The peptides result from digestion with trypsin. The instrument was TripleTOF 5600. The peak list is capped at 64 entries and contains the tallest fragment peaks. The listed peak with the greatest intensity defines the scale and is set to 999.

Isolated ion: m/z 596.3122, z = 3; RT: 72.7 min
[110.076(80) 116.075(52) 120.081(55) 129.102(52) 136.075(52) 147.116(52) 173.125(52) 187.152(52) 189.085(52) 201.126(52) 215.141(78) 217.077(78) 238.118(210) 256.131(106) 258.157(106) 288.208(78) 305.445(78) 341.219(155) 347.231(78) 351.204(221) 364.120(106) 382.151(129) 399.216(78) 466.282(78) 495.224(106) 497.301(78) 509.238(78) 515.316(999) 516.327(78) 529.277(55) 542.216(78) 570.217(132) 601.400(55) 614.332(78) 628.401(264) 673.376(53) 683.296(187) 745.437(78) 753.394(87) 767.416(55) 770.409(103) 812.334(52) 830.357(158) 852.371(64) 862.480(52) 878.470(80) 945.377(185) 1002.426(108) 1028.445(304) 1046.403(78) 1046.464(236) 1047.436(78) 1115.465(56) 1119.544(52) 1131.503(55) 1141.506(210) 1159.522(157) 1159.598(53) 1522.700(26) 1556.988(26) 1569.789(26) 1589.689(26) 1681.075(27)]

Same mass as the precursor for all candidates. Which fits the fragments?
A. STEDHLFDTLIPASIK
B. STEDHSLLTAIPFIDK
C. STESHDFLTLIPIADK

A (STEDHLFDTLIPASIK).

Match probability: 99%
Ions assigned:
* 515.316 = y5
* 1028.445 = b9-H2O
* 628.401 = y6
* 1141.506 = b10-H2O
* 683.296 = b6
* 945.377 = b8
* 830.357 = b7
* 1159.522 = b10
* 570.217 = b5
* 258.157 = y5(2+)
* 347.231 = y3
* 497.301 = y5-H2O
* 542.216 = a5
* 120.081 = imm. F
* 129.102 = y1-H2O
* 189.085 = b2
* 201.126 = y4-NH3(2+)